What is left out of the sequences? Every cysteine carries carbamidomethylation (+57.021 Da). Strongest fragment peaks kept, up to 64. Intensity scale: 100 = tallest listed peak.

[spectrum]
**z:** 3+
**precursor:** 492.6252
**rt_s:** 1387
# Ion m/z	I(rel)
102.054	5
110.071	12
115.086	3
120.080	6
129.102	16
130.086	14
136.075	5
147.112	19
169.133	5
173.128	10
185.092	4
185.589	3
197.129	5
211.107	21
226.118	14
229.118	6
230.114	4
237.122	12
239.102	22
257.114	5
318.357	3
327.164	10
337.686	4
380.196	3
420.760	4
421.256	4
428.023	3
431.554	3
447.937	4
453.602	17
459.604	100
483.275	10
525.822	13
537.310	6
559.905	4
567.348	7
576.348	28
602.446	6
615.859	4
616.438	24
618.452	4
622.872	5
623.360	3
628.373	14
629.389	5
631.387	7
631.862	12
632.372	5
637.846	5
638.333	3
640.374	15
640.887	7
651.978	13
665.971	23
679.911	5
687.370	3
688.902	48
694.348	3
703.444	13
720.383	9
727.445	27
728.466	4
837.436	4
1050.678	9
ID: VPQTPLHTSRVLK
Probability correct: 99%
Mods: none
Chemical formula: C66H114N20O18
Calculated monoisotopic mass: 1474.8620 Da
Precursor mass error: -5.6 ppm
Intensity explained: 46%
From protein: MAP kinase-activated protein kinase 2 (MAPKAPK2, P49137)
Position in protein: 331-343
Measured neutral mass: 1474.854 Da
Fragment assignments:
110.071  imm(H)
129.102  y1-H2O
130.086  y1-NH3
147.112  y1
169.133  a2
197.129  b2
327.164  internal PQT
420.760  y7++
459.604  y12+++
525.822  y9++
567.348  y10-H2O++
576.348  y10++
631.862  y11-NH3++
640.374  y11++
688.902  y12++
703.444  y6

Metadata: Sample from Homo sapiens. Digest: trypsin. Precursor fragmentation: HCD.